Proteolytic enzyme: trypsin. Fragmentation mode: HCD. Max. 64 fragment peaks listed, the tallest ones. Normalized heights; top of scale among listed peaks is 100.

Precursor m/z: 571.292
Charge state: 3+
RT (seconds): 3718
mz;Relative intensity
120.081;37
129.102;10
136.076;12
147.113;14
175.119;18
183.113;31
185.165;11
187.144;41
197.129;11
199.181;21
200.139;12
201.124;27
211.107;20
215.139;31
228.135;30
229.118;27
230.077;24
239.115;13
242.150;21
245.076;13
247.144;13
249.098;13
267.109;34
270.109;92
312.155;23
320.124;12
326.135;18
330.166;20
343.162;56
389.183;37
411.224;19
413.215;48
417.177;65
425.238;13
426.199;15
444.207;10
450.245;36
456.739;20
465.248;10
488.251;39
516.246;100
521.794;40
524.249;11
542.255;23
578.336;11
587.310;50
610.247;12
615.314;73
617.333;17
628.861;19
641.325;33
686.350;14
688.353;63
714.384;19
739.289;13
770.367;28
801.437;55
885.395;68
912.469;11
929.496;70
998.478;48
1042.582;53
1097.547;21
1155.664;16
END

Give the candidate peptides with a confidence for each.
PGDFVVVLDEVEHEK
Posterior probability: 99%

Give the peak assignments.
b5	516.246
b3	270.109
b6	615.314
y7	885.395
b4	417.177
y3	413.215
y8	998.478
a5	488.251
a4	389.183
immonium F	120.081
y5	641.325
y6	770.367
y4	542.255
y9	1097.547
b7	714.384
y1	147.113
internal GDF	320.124
y4-H2O	524.249
y1-H2O	129.102

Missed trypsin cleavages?
There are none.

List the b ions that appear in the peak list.
b3, b4, b5, b6 and b7.